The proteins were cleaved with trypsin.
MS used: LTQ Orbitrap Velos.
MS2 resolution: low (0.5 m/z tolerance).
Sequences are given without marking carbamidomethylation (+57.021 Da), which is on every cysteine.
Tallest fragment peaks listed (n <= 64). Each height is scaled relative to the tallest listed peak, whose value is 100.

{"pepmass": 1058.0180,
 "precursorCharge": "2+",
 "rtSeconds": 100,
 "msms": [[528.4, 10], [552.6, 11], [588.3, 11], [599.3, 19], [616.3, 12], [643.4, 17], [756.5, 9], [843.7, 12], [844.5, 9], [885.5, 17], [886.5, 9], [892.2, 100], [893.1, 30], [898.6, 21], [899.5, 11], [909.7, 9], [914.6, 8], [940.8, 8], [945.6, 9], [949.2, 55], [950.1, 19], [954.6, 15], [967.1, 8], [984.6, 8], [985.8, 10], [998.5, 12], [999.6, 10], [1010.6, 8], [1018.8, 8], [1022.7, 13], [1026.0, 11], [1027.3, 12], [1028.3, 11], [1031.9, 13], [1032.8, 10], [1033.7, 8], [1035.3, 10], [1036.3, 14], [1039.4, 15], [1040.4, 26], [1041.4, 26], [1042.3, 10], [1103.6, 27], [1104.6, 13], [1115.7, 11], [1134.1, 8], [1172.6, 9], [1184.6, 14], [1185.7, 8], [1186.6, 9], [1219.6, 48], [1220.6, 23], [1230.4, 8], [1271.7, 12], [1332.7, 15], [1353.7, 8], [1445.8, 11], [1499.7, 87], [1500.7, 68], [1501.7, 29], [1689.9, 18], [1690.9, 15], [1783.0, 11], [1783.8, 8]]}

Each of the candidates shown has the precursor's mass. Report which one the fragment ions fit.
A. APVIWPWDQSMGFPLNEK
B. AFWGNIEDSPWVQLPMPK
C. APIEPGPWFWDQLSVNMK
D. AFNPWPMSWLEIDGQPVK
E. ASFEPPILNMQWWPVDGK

Answer: D (AFNPWPMSWLEIDGQPVK). b and y ions matched to peaks: 1 for A, 3 for B, 1 for C, 16 for D and 1 for E.

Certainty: very strong, 99%
Annotation: 528.4 -> y5; 588.3 -> a5; 599.3 -> b5-NH3; 616.3 -> b5; 643.4 -> y6; 756.5 -> y7; 843.7 -> y14^2; 885.5 -> y8; 886.5 -> y8+i; 892.2 -> y15^2; 914.6 -> b8-NH3; 949.2 -> y16^2; 998.5 -> y9; 999.6 -> y9+i; 1022.7 -> y17^2; 1184.6 -> y10; 1185.7 -> y10+i; 1230.4 -> b10; 1271.7 -> y11; 1499.7 -> y13; 1500.7 -> y13+i; 1783.0 -> y15; 1783.8 -> y15+i